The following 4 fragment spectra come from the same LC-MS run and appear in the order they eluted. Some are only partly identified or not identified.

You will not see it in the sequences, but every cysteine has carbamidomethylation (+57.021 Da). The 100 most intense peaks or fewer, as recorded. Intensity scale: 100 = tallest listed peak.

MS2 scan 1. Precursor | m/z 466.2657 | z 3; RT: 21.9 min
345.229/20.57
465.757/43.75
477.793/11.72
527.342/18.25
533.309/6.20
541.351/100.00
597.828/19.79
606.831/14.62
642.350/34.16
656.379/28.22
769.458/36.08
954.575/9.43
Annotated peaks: 345.229 (y3) | 477.793 (y9(2+)) | 533.309 (y10-H2O(2+)) | 541.351 (y5) | 597.828 (y11-H2O(2+)) | 606.831 (y11(2+)) | 642.350 (y12(2+)) | 656.379 (y6) | 769.458 (y7) | 954.575 (y9)
Possible sequences:
  LAEEGKLDPVVGR[+14.0157], probability 0.75
  LAEEGKLD[+14.0157]PVVGR, probability 0.10
  none of these, probability 0.15
Too few site-determining ions to place the modification firmly.
Neutral mass: 1395.775 Da

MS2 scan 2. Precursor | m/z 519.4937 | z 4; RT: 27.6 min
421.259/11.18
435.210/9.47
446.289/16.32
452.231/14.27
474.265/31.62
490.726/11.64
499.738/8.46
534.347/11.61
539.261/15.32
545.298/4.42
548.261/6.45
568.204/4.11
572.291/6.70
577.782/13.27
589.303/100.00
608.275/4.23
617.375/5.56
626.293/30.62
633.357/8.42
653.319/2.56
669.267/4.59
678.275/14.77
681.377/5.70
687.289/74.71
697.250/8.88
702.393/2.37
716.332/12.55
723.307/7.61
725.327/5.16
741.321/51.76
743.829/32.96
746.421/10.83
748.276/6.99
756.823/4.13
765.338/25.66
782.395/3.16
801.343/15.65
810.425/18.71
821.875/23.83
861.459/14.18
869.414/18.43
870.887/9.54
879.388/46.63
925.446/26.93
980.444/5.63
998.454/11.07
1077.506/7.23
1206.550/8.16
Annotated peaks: 435.210 (y7(2+)) | 452.231 (y3) | 490.726 (y8-H2O(2+)) | 499.738 (y8(2+)) | 539.261 (y4) | 572.291 (b5-NH3) | 589.303 (b5) | 608.275 (y5-H2O) | 626.293 (y5) | 678.275 (y11-H2O(2+)) | 687.289 (y11(2+)) | 702.393 (b6) | 716.332 (b12-H2O(2+)) | 723.307 (y6-H2O) | 741.321 (y6) | 743.829 (y12(2+)) | 782.395 (b7-NH3) | 801.343 (y13(2+)) | 869.414 (y7) | 980.444 (y8-H2O) | 998.454 (y8) | 1077.506 (b9) | 1206.550 (b10)
Possible sequences:
  RIGFDLD[-18.0106]YDEKDSSYNR, probability 0.40
  RIGFDLDYD[-18.0106]EKDSSYNR, probability 0.35
  RIGFDLDYDE[-18.0106]KDSSYNR, probability 0.10
Too few site-determining ions to place the modification firmly.
Neutral mass: 2073.946 Da

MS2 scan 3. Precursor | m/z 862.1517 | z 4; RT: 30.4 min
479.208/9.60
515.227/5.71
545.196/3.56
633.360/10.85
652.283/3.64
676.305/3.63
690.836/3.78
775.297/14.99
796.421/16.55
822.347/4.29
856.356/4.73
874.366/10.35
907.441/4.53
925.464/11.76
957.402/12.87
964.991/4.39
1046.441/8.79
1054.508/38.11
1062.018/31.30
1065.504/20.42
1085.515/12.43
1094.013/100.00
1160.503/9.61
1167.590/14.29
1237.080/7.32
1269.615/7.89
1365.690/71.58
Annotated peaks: 633.360 (y6) | 775.297 (b7) | 796.421 (y7) | 856.356 (b8-H2O) | 874.366 (b8) | 907.441 (y8-H2O) | 925.464 (y8) | 957.402 (b9-H2O) | 1046.441 (b10) | 1054.508 (y9) | 1062.018 (y21-CH4SO(2+)) | 1065.504 (y20(2+)) | 1085.515 (y21-NH3(2+)) | 1094.013 (y21(2+)) | 1160.503 (b11) | 1167.590 (y10) | 1365.690 (y12)
Possible sequences:
  MVGEN[+0.9840]NEVTANVGGGSSSNKM[+15.9949]PTLEEYGTNLTK, probability 0.45
  MVGENN[+0.9840]EVTANVGGGSSSNKM[+15.9949]PTLEEYGTNLTK, probability 0.40
  none of these, probability 0.15
Too few site-determining ions to place the modification firmly.
Taxon: Arabidopsis thaliana
Neutral mass: 3444.578 Da

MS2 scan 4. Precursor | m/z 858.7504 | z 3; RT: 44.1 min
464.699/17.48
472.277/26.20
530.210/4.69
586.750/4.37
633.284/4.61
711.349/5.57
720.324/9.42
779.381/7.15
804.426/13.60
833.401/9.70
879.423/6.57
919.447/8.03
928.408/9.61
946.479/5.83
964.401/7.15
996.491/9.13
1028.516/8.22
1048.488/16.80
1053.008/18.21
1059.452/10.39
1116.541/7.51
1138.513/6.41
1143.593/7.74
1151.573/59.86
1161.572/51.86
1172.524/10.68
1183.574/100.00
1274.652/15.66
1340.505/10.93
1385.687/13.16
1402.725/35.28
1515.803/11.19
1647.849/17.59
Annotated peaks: 464.699 (b8(2+)) | 804.426 (y7) | 919.447 (y8) | 928.408 (b8) | 1048.488 (y9) | 1059.452 (b9) | 1151.573 (y20-CH4SO(2+)) | 1161.572 (y10) | 1172.524 (b10) | 1183.574 (y20(2+)) | 1274.652 (y11) | 1385.687 (y12-NH3) | 1402.725 (y12) | 1515.803 (y13)
Possible sequences:
  AHPDVFNM[+15.9949]MLQILEDGRLTDS[+27.9949]K, probability 0.20
  AHPDVFNM[+15.9949]MLQILEDGRLT[+27.9949]DSK, probability 0.20
  none of these, probability 0.60
Too few site-determining ions to place the modification firmly.
Neutral mass: 2573.229 Da

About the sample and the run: Source organism: Arabidopsis thaliana. Sample conditions: material: rosette leaf, StrepTactin affinity eluate. The sample was digested using trypsin. Mass spectrometer used: Q Exactive.